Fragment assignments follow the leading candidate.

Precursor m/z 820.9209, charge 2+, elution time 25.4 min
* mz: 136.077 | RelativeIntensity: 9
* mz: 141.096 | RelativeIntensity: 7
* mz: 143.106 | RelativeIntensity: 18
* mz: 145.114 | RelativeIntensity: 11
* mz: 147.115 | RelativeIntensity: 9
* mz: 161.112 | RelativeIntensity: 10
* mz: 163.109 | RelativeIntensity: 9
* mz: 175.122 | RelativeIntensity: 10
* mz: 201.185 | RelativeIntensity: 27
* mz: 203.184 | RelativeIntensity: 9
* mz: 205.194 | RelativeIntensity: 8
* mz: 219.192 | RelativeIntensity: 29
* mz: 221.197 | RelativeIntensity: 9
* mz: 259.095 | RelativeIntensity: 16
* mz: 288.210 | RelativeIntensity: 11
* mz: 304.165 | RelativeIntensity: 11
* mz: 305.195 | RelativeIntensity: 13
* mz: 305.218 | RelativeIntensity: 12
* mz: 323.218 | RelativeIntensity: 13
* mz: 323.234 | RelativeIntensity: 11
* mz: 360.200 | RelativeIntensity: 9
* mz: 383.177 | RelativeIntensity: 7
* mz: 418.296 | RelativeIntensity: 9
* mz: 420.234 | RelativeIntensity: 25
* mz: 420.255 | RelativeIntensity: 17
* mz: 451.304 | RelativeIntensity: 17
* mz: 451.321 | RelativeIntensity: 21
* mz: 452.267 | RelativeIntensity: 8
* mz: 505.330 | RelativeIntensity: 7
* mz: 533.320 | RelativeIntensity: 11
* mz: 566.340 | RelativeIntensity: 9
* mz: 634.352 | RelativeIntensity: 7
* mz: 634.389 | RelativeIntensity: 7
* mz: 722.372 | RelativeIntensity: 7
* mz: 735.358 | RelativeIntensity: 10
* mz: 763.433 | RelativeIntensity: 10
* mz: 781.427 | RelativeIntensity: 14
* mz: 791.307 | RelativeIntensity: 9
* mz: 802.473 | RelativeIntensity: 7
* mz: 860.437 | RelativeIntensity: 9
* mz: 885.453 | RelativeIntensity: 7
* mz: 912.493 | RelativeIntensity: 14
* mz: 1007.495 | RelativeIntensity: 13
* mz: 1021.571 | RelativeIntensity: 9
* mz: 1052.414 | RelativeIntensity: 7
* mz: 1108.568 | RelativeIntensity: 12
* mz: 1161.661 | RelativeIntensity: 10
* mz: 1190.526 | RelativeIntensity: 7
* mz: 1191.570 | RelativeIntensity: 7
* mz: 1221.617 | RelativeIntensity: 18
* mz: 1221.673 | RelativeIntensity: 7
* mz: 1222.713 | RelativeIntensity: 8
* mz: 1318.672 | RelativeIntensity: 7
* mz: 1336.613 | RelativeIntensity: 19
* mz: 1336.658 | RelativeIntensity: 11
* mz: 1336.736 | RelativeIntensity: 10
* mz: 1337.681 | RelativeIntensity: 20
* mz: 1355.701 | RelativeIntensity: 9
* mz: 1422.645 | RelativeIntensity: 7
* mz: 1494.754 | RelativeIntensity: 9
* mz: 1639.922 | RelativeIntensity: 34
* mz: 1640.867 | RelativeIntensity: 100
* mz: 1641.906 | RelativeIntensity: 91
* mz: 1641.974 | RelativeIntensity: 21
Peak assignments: 136.077 (Imm-Y) | 420.234 (b1) | 451.321 (y1) | 505.330 (a2) | 533.320 (b2) | 566.340 (y2) | 634.389 (b3) | 763.433 (b4-H2O) | 781.427 (b4) | 860.437 (y4) | 912.493 (b5) | 1007.495 (y5) | 1108.568 (y6) | 1190.526 (b7) | 1221.673 (y7) | 1640.867 (p)
Leading candidate: (itraq8)-DLTFMYDK(itraq8)
Certainty: 99%
Other possibilities: nothing close
Modified residues: an iTRAQ 8-plex tag on the N-terminus and an iTRAQ 8-plex tag on K8; Calculated monoisotopic mass: 1639.8741 Da; Precursor error: -28.5 ppm; Share of listed intensity explained: 30%; Bonds covered: 7 of 7; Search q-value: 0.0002; Order not fixed by the main ion series: none

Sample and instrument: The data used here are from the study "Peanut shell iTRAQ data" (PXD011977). The sample was taken from Arachis hypogaea. Conditions of this sample: run type: fraction series; material: shell; extract: high-pH reversed-phase peptide fraction; itraq channels: mixed treatment conditions. enzyme=trypsin. Recorded on TripleTOF 5600.